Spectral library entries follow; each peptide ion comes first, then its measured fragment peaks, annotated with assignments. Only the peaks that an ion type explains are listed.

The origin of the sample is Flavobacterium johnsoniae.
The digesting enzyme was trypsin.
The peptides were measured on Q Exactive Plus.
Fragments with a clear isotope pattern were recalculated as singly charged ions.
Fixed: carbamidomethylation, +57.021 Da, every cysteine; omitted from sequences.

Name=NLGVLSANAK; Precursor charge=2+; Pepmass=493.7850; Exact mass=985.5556
72.08  31% "imm. V",
84.08  31% "imm. K-NH3",
86.10  100% "imm. L/I",
87.06  11% "a1",
129.10  21% "y1-H2O",
130.09  10% "y1-NH3",
147.11  20% "y1",
200.14  90% "a2",
228.13  25% "b2",
285.15  15% "b3",
332.19  7% "y3",
403.23  6% "y4",
490.26  14% "y5",
603.34  33% "y6",
702.41  9% "y7",
759.44  54% "y8"
END
Probability correct: 99%

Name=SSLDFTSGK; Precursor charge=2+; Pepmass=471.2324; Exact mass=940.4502
74.06  6% "imm. T",
84.08  19% "imm. K-NH3",
86.10  100% "imm. L/I",
88.04  2% "imm. D",
120.08  15% "imm. F",
129.10  20% "y1-H2O",
130.09  11% "y1-NH3",
147.08  22% "a2",
147.11  9% "y1",
173.13  10% "int SL-CO",
175.07  17% "b2",
201.12  6% "int SL",
204.13  6% "y2",
229.12  3% "int LD",
270.14  6% "y5^2",
291.16  11% "y3",
375.20  3% "y7-H2O^2",
384.20  4% "y7^2",
392.21  6% "y4",
539.28  16% "y5",
654.31  41% "y6",
767.38  22% "y7"
END
Probability correct: 99%

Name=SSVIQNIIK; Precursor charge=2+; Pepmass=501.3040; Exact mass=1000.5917
72.08  51% "imm. V",
84.05  6% "imm. Q-NH3",
84.08  19% "imm. K-NH3",
86.10  100% "imm. L/I",
87.06  2% "imm. N",
101.07  4% "imm. Q",
129.10  18% "y1-H2O",
130.09  9% "y1-NH3",
147.08  7% "a2",
147.11  19% "y1",
175.07  7% "b2",
185.17  2% "int VI-CO",
200.14  2% "int NI-CO",
213.16  3% "int VI",
228.13  5% "int NI",
256.13  12% "b3-H2O",
260.20  5% "y2",
274.14  2% "b3",
356.19  7% "int IQN",
469.28  3% "int IQNI",
487.32  3% "y4",
598.36  5% "y5-NH3",
615.38  9% "y5",
728.47  24% "y6",
827.54  5% "y7"
END
Probability correct: 99%

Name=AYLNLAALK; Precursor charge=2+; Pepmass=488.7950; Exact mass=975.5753
84.08  6% "imm. K-NH3",
86.10  50% "imm. L/I",
87.06  6% "imm. N",
129.10  8% "y1-H2O",
136.08  92% "imm. Y",
147.11  12% "y1",
207.11  100% "a2",
228.13  17% "int LN",
235.11  26% "b2",
299.17  7% "int NLA",
331.23  12% "y3",
341.22  8% "int LNL",
370.21  13% "int NLAA",
402.27  10% "y4",
412.25  6% "int LNLA",
515.35  9% "y5",
629.40  22% "y6",
742.48  69% "y7"
END
Probability correct: 99%